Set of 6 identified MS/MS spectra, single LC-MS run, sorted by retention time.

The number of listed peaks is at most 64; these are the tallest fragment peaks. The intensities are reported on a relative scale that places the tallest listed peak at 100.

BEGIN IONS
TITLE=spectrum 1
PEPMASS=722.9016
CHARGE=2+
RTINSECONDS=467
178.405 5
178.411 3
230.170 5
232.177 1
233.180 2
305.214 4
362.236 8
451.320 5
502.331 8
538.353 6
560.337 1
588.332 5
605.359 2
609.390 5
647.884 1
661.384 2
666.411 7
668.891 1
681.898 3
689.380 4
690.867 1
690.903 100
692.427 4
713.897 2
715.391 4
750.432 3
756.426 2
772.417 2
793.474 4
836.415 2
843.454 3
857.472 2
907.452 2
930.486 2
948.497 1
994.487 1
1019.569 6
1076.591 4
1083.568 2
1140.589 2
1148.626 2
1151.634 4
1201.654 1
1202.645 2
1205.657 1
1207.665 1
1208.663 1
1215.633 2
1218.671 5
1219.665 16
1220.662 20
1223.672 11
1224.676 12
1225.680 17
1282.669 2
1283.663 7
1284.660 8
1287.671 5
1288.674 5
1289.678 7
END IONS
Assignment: [+304.2071]-GPETM[+15.9949]ASK[+304.2071] - strong
Fragment matches:
690.903 → precursor-CH4SO^2+
362.236 → b1
1019.569 → y7-CH4SO
538.353 → y2
609.390 → y3
588.332 → b3
451.320 → y1
793.474 → y5-CH4SO
305.214 → intact tag
692.427 → y4-CH4SO
689.380 → b4
843.454 → b6-CH4SO
1083.568 → y7
930.486 → b7-CH4SO
772.417 → b5-CH4SO
661.384 → a4
907.452 → b6
713.897 → precursor-H2O^2+
756.426 → y4
857.472 → y5
836.415 → b5
560.337 → a3
994.487 → b7

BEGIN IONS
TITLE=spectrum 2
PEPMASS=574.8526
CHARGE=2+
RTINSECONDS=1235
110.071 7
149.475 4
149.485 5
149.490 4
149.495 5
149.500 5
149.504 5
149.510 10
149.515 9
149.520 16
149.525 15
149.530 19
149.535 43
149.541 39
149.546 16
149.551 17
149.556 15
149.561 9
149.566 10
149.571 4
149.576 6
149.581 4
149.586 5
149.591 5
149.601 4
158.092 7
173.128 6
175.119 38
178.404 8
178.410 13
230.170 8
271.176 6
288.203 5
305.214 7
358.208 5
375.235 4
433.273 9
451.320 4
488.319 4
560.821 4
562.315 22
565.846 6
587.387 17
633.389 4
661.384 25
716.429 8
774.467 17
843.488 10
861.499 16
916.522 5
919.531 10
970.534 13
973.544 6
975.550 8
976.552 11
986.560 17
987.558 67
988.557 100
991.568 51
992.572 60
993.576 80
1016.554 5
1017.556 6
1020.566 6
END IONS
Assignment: [+304.2071]-QEVLSLR - very strong
Fragment matches:
175.119 → y1
661.384 → b3
562.315 → b2
587.387 → y5
774.467 → b4
861.499 → b5
843.488 → b5-H2O
433.273 → b1
716.429 → y6
305.214 → intact tag
158.092 → y1-NH3
565.846 → precursor-H2O^2+
271.176 → y2-NH3
358.208 → y3-NH3
288.203 → y2
488.319 → y4
375.235 → y3
633.389 → a3

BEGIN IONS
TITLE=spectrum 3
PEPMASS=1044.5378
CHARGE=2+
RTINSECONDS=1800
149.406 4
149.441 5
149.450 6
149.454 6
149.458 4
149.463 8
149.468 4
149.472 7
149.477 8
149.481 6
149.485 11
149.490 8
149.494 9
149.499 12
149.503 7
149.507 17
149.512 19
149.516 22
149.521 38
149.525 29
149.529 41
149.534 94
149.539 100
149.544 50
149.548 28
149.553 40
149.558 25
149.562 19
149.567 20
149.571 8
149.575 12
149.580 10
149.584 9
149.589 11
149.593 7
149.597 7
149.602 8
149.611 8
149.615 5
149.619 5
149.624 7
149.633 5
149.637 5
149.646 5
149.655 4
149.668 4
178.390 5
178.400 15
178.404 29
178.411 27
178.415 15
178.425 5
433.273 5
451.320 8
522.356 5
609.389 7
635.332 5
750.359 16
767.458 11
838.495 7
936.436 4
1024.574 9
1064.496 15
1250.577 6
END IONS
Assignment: [+304.2071]-QSDDWQWASASAK[+304.2071] - strong
Fragment matches:
750.359 → b4
1064.496 → b6
767.458 → y5
1024.574 → y7
451.320 → y1
838.495 → y6
609.389 → y3
1250.577 → b7
522.356 → y2
635.332 → b3
433.273 → b1
936.436 → b5

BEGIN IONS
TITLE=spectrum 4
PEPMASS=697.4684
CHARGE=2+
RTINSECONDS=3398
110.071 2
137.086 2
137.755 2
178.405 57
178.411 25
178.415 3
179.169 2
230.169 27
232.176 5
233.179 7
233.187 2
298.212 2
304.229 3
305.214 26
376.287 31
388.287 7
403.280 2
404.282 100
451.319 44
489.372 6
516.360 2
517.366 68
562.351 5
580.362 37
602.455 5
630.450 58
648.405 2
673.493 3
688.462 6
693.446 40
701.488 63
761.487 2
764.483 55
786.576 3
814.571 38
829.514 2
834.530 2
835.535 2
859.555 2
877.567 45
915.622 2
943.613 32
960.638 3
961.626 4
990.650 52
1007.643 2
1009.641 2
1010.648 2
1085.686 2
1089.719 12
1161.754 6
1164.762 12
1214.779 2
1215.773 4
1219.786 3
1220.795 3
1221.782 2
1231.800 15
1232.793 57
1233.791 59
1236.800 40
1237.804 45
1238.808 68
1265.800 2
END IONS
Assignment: [+304.2071]-VILALEK[+304.2071] - very strong
Fragment matches:
404.282 → b1
517.366 → b2
701.488 → b4
630.450 → b3
764.483 → y4
990.650 → y6
877.567 → y5
451.319 → y1
693.446 → y3
814.571 → b5
580.362 → y2
943.613 → b6
376.287 → a1
305.214 → intact tag
688.462 → precursor-H2O^2+
489.372 → a2
602.455 → a3
562.351 → y2-H2O
786.576 → a5
673.493 → a4
915.622 → a6
298.212 → int ILA
859.555 → y5-H2O

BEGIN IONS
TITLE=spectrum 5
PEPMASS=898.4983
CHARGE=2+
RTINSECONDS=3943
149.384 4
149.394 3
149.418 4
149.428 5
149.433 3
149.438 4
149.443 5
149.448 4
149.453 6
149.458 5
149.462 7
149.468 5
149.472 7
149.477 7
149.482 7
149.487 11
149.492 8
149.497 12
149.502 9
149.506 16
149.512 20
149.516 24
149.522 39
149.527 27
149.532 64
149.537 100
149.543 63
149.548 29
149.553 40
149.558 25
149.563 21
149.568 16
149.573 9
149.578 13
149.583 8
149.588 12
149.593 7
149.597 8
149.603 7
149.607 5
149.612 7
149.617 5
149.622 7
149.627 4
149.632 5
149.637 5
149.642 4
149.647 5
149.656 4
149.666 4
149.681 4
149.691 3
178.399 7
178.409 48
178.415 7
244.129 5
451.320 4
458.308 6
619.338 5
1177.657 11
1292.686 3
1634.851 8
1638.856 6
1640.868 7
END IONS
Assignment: [+304.2071]-AQDTFQTIEGIIR - strong
Fragment matches:
1177.657 → y10
458.308 → y4
619.338 → b3
1292.686 → y11

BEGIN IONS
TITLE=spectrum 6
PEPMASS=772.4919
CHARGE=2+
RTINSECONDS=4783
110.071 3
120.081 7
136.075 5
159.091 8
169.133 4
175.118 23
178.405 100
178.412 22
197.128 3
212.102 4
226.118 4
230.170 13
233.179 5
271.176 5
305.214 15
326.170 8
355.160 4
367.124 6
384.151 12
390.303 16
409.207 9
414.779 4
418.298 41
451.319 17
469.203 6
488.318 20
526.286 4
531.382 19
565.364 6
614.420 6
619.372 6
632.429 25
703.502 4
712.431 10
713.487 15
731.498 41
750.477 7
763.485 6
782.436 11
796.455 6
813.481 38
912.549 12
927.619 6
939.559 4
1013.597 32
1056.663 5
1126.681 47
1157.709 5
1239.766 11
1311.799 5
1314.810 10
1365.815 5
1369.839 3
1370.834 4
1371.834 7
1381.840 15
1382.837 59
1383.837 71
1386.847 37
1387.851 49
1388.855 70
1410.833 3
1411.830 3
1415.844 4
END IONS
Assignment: [+304.2071]-LLTVPVETVLR - very strong
Fragment matches:
1126.681 → y10
731.498 → b4
418.298 → b1
813.481 → y7
1013.597 → y9
632.429 → b3
175.118 → y1
488.318 → y4
531.382 → b2
390.303 → a1
305.214 → intact tag
713.487 → b4-H2O
912.549 → y8
326.170 → int PVE
614.420 → b3-H2O
927.619 → b6
796.455 → y7-NH3
763.485 → precursor-H2O^2+
271.176 → y2-NH3
1056.663 → b7
1157.709 → b8
526.286 → int PVETV
703.502 → a4

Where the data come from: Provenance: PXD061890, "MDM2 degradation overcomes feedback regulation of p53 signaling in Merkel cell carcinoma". Source organism: Homo sapiens. Digestion was done with trypsin. Mass spectrometer Orbitrap Fusion Lumos, fragmentation HCD.